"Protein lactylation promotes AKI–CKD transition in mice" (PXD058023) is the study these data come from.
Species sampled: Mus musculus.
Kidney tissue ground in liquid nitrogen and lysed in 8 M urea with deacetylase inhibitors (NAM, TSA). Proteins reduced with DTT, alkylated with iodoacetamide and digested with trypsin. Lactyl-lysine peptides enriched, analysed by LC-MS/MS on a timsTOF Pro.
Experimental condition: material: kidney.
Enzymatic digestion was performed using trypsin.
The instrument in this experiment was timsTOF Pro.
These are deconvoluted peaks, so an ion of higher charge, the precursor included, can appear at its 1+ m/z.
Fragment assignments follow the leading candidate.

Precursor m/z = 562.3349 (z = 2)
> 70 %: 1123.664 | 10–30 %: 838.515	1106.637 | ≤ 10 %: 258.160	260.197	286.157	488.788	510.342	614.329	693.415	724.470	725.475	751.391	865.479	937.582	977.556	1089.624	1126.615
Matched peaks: y2 +IK at 260.197; y4 +HL at 510.342; y5 +K[+86.0368] at 724.470; y6 +N at 838.515; y7 +V at 937.582; b2 +WV at 286.157; b4 +NK[+86.0368] at 614.329; b5 +H at 751.391; b7 +LI at 977.556; a2 at 258.160; parent at 1123.664
Peptide call: WVNK[+86.0368]HLIK (90%)
Calculated monoisotopic mass: 1122.6550 Da
Error: +0.3 ppm
Share of listed intensity explained: 81%
Bonds covered: 7 of 7
Species: Mus musculus
Neutral mass: 1122.655 Da
Order not fixed by the main ion series: none